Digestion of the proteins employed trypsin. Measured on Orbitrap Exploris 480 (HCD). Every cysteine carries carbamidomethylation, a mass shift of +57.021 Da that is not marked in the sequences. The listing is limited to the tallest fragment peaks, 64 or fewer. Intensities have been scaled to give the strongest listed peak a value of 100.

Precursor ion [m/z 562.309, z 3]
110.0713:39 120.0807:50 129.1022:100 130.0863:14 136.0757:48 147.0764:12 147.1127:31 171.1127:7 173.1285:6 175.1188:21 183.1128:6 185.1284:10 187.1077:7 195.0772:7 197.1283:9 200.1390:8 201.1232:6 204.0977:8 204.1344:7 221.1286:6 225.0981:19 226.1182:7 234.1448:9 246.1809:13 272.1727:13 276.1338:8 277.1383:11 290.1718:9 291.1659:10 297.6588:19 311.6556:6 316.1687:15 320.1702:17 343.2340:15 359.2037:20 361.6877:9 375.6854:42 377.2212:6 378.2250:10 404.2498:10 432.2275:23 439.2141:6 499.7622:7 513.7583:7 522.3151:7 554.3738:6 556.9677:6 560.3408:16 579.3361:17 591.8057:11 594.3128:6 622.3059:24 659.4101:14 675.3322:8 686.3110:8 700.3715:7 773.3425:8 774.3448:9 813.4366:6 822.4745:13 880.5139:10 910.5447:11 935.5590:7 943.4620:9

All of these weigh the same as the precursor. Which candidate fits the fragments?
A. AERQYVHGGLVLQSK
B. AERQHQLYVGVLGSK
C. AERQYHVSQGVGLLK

Choose B, AERQHQLYVGVLGSK.

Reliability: very high, 99%
Explained peaks:
y1: 147.1127
y2: 234.1448
y3: 291.1659
y4: 404.2498
y6: 560.3408
y7: 659.4101
y8: 822.4745
y9: 935.5590
b5: 622.3059
b5^2+: 311.6556
b6^2+: 375.6854
b7^2+: 432.2275
b8^2+: 513.7583
b10^2+: 591.8057
y1-H2O: 129.1022
y1-NH3: 130.0863
a5: 594.3128
imm H: 110.0713
imm Y: 136.0757